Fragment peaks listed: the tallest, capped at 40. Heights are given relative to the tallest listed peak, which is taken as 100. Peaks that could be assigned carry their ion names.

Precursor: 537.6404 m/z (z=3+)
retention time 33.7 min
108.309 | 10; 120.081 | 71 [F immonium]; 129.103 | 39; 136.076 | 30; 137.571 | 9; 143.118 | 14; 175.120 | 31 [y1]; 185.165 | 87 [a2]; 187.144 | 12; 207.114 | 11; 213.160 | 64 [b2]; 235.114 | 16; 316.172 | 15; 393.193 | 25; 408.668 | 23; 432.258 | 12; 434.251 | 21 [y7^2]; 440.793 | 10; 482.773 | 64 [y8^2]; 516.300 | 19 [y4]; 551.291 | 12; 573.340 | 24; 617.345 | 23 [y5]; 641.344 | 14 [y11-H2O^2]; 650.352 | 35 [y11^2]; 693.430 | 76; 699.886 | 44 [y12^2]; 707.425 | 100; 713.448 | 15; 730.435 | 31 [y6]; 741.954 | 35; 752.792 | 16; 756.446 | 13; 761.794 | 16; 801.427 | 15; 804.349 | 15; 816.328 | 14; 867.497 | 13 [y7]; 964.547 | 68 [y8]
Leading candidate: VLVSFTPHLTPMIR - 0.90
Modifications: none; Calculated monoisotopic mass: 1609.9014 Da; Precursor mass error: -1.3 ppm; Backbone bonds with an ion: 8 of 13; Protein: N-acetyl-gamma-glutamyl-phosphate reductase (argC, A0A1M6J209)

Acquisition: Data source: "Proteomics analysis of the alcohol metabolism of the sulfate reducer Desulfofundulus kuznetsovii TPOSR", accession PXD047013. The biological material was derived from Desulfofundulus sp. TPOSR. Conditions of this sample: strain: TPOSR (DSM 110707); genome: GCF_011393055.1; material: cells; treatment: lactate (20 mM) as electron donor; time: mid-exponential phase. Proteins were proteolysed with trypsin. Recorded with HCD fragmentation (instrument: Orbitrap Exploris 480).